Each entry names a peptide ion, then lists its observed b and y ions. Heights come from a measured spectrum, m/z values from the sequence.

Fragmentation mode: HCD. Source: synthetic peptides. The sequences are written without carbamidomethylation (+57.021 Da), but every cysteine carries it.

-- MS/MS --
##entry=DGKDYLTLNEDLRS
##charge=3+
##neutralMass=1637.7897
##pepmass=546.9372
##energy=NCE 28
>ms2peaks
106.050, 3 [y1]
262.151, 10 [y2]
301.151, 4 [b3]
310.156, 4 [y5²⁺]
346.666, 2 [b6²⁺]
367.177, 11 [y6²⁺]
375.235, 45 [y3]
397.190, 17 [b7²⁺]
416.178, 9 [b4]
423.719, 9 [y7²⁺]
453.732, 2 [b8²⁺]
474.243, 3 [y8²⁺]
490.262, 38 [y4]
510.753, 1 [b9²⁺]
575.275, 3 [b10²⁺]
579.241, 23 [b5]
619.305, 38 [y5]
692.325, 34 [b6]
733.348, 100 [y6]
767.381, 1 [b13²⁺]
793.373, 41 [b7]
846.432, 17 [y7]
906.457, 8 [b8]
947.479, 6 [y8]
1020.500, 1 [b9]

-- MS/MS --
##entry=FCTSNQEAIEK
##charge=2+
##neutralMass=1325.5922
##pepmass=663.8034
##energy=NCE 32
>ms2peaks
147.113, 37 [y1]
276.155, 54 [y2]
308.106, 66 [b2]
389.239, 33 [y3]
409.154, 8 [b3]
460.277, 36 [y4]
496.186, 2 [b4]
589.319, 22 [y5]
610.229, 3 [b5]
717.378, 14 [y6]
738.288, 3 [b6]
831.421, 17 [y7]
918.453, 49 [y8]
938.367, 3 [b8]
1019.500, 100 [y9]
1179.531, 10 [y10]
1180.494, 6 [b10]

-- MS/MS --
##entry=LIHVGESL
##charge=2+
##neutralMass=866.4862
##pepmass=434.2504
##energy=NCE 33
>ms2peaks
110.071, 44 [H immonium]
132.102, 81 [y1]
219.134, 43 [y2]
227.175, 2 [b2]
364.234, 100 [b3]
368.703, 3 [b7²⁺]
463.303, 27 [b4]
520.324, 15 [b5]
641.325, 5 [y6]
649.367, 30 [b6]
736.399, 21 [b7]
754.409, 5 [y7]